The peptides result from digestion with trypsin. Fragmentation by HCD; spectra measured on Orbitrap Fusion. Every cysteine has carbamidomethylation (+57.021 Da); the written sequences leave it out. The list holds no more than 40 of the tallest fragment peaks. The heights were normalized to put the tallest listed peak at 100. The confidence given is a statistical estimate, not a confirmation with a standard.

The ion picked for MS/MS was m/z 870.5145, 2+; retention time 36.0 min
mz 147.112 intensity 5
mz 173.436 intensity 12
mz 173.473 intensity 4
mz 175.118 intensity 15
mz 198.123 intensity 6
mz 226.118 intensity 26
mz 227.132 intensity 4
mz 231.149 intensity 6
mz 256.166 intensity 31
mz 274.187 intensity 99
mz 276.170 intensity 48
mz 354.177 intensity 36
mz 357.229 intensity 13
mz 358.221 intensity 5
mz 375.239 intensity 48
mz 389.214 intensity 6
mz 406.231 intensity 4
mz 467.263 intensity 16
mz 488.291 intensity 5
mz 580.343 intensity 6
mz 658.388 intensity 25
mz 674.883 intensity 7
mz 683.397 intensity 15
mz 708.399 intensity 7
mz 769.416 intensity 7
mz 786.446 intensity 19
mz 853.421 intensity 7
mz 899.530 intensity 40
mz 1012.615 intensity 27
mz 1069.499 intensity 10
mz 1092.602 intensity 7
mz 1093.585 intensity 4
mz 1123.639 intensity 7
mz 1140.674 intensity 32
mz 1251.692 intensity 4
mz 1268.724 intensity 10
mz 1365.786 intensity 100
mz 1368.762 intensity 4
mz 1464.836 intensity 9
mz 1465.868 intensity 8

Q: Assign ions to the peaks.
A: y1 (175.118); y2 (274.187); y3 (389.214); y6 (658.388); y7 (786.446); y8 (899.530); y9 (1012.615); y10 (1140.674); y11 (1268.724); y12 (1365.786); y12^2 (683.397); b2 (276.170); b3 (375.239); y7-NH3 (769.416); y10-NH3 (1123.639); y12-NH3^2 (674.883); b3-H2O (357.229); internal PQ-CO (198.123); internal PQ (226.118); internal PQQ (354.177); internal PQQI (467.263); internal PQQIL (580.343); internal PQQILQ (708.399)

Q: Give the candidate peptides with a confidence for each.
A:
* FKVPQQILQGLVDVR (confidence 0.99)

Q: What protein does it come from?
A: Monoacylglycerol lipase ABHD6 (Abhd6, Q8R2Y0), residues 222 to 236.

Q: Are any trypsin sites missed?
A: 1 skipped, after K2.